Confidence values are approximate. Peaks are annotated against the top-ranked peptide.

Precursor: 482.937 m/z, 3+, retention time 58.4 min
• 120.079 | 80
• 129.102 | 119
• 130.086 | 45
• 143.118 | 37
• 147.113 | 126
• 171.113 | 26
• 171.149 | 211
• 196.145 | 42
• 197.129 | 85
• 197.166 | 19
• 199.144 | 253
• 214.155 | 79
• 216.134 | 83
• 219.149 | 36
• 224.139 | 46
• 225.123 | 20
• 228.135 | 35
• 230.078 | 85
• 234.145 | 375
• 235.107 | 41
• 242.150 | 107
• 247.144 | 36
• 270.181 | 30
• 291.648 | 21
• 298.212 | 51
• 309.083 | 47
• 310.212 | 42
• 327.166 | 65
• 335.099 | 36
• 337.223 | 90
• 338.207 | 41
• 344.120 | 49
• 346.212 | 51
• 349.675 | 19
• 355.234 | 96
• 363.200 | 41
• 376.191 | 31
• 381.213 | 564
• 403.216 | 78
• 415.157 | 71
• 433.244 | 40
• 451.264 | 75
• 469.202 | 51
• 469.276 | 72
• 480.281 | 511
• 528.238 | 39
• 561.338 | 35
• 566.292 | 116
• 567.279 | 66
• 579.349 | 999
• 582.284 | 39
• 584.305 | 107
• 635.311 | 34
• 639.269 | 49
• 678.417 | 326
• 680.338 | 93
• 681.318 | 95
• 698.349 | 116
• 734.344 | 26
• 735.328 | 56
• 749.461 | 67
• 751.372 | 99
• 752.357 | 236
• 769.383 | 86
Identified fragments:
m/z 147.113: y1
m/z 234.145: y2
m/z 381.213: y3
m/z 480.281: y4
m/z 579.349: y5
m/z 678.417: y6
m/z 749.461: y7
m/z 242.150: b2
m/z 355.234: b3
m/z 469.276: b4
m/z 584.305: b5
m/z 698.349: b6
m/z 769.383: b7
m/z 129.102: y1-H2O
m/z 130.086: y1-NH3
m/z 216.134: y2-H2O
m/z 363.200: y3-H2O
m/z 561.338: y5-H2O
m/z 224.139: b2-H2O
m/z 225.123: b2-NH3
m/z 337.223: b3-H2O
m/z 338.207: b3-NH3
m/z 451.264: b4-H2O
m/z 566.292: b5-H2O
m/z 567.279: b5-NH3
m/z 680.338: b6-H2O
m/z 681.318: b6-NH3
m/z 751.372: b7-H2O
m/z 752.357: b7-NH3
m/z 214.155: a2
m/z 143.118: internal AV-CO
m/z 171.113: internal AV
m/z 171.149: internal VV-CO
m/z 199.144: internal VV
m/z 219.149: internal VF-CO
m/z 228.135: internal IN
m/z 230.078: internal ND
m/z 235.107: internal FS
m/z 247.144: internal VF
m/z 270.181: internal AVV
m/z 298.212: internal VVV
m/z 344.120: internal NDN
m/z 346.212: internal VVF
m/z 415.157: internal NDNA
m/z 433.244: internal VVFS
m/z 120.079: F immonium
Plausible peptides: {"QLINDNAVVVFSK": "firm"}
Mods: none | Molecular formula: C65H107N17O20 | Calculated monoisotopic mass: 1445.7878 Da | Explained intensity: 89% | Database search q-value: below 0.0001 | Measured neutral mass: 1445.789 Da

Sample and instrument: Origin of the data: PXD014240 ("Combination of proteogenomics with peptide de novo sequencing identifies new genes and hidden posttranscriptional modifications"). Material from Sordaria macrospora was analysed. Conditions of this sample: strain: R19027 (wild type); genotype: wild type; genome: PRJNA391581; material: mycelium; time: 7 days; medium: BMM liquid medium; method: trypsin digestion, pH 8. The protease used was trypsin.